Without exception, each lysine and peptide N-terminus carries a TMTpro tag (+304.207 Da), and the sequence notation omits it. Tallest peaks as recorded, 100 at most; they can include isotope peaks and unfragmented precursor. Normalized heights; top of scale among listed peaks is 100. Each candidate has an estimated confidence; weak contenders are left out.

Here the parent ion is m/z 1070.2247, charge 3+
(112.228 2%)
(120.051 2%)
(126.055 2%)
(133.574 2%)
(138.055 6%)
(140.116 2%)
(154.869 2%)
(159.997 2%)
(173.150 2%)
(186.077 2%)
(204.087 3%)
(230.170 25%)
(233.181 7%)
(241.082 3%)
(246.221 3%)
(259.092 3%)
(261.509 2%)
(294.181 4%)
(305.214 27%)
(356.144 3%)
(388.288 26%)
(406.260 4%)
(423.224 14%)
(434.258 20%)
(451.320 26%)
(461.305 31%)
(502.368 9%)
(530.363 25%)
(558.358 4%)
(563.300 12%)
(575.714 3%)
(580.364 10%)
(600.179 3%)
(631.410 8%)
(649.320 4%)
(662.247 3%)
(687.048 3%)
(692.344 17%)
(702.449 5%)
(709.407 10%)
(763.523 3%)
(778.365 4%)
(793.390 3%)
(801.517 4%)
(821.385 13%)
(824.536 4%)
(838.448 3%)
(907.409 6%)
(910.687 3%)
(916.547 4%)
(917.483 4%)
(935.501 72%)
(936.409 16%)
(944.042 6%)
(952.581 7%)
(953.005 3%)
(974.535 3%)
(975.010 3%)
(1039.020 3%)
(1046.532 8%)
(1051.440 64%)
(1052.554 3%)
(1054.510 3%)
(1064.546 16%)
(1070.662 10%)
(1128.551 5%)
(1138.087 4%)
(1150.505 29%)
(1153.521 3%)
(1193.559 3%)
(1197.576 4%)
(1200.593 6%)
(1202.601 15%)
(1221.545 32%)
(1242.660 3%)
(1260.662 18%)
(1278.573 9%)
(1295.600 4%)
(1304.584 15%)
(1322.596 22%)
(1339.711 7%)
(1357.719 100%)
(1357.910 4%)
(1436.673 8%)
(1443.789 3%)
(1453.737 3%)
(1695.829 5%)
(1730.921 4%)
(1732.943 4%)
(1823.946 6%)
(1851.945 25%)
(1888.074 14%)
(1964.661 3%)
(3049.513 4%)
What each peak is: 241.082 -> internal-EE-H2O; 259.092 -> internal-EE; 294.181 -> internal-PPV; 305.214 -> tag ion; 356.144 -> internal-EPE; 406.260 -> a1; 423.224 -> internal-PPVE; 434.258 -> b1; 451.320 -> y1; 502.368 -> internal-PK-CO; 530.363 -> internal-PK; 563.300 -> b2; 580.364 -> y2; 631.410 -> internal-TPK; 649.320 -> internal-PPVEPE; 692.344 -> b3; 702.449 -> internal-ATPK; 709.407 -> y3; 793.390 -> a4; 821.385 -> b4; 838.448 -> y4; 917.483 -> y5-H2O; 935.501 -> y5; 936.409 -> b5; 944.042 -> y11++; 952.581 -> internal-PKPPVE; 975.010 -> b12++; 1046.532 -> y6-H2O; 1051.440 -> b6; 1064.546 -> y6; 1150.505 -> b7; 1221.545 -> b8; 1242.660 -> y8-H2O; 1260.662 -> y8; 1304.584 -> b9-H2O; 1322.596 -> b9; 1339.711 -> y9-H2O; 1357.719 -> y9; 1823.946 -> a11; 1851.945 -> b11
Suggested sequence: EEEEDDVATPKPPVEPEEEK - 99%
Modifications: only the fixed ones; Formula: C121[13C]21H225N25[15N]6O51; Calculated mass: 3207.6492 Da; Mass error: +0.9 ppm; Intensity explained: 70%; Bonds covered: 17 of 19; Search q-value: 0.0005; Termini: one end was not made by the enzyme; Residues the ladder does not order: P10-K11, P13-V14

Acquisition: Source organism: Mus musculus. The sample: strain: C57BL/6J; genotype: wild type; mixed in run: ages 6, 15, 24 and 30 months. The protein sample was treated with trypsin for digestion. The mass spectrometer was Orbitrap Fusion Lumos.